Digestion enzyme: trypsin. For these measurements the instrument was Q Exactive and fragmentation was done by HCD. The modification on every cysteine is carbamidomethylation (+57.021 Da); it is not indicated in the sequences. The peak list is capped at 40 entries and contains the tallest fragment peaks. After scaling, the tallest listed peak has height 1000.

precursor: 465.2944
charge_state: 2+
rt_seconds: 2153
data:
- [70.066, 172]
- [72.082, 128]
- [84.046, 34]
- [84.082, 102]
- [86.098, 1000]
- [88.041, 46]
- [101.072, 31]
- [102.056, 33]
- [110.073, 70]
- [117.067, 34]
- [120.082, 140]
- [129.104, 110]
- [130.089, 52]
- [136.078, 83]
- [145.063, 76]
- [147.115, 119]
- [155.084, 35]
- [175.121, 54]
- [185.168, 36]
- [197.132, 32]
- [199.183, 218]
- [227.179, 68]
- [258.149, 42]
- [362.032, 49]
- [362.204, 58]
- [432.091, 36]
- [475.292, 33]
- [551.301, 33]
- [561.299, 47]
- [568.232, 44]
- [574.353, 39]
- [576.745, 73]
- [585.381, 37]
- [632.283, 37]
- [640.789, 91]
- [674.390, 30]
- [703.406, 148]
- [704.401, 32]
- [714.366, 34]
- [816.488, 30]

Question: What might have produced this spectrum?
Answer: LLEVLSQK [99%]

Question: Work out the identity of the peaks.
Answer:
- imm. V, 72.08
- imm. E-H2O, 84.05
- imm. K-NH3, 84.08
- imm. L/I, 86.10
- imm. Q, 101.07
- imm. E, 102.06
- y1-H2O+, 129.10
- y1-NH3+, 130.09
- y1+, 147.12
- a2+, 199.18
- b2+, 227.18
- y2-NH3+, 258.15
- y3+, 362.20
- y4+, 475.29
- y5+, 574.35
- y6+, 703.41
- y7+, 816.49

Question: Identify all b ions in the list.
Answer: b2.

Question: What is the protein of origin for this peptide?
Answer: Filamin-A (FLNA, P21333), residues 80 to 87 (shared; other genes: 2).